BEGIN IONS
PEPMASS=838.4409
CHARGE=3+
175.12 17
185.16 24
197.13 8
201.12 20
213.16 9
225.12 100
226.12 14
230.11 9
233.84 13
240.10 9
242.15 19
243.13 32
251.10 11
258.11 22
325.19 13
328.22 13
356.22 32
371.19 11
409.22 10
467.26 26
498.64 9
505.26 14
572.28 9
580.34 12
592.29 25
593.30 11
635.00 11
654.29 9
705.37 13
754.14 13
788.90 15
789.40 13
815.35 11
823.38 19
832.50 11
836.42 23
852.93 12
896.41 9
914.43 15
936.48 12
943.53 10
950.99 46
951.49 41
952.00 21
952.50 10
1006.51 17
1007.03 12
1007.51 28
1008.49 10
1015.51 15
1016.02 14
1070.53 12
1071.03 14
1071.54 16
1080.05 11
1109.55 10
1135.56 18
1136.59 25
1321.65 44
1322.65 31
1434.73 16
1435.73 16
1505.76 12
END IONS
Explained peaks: none made
Candidate: unidentified
Neutral mass: 2512.301 Da

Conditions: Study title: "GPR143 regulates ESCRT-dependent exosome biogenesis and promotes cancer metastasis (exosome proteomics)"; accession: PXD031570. The material is from Homo sapiens. Conditions of this sample: strain: MCF7; material: exosomes. MS used: Q Exactive. Fragments were measured at unit resolution, so match them within 0.5 m/z.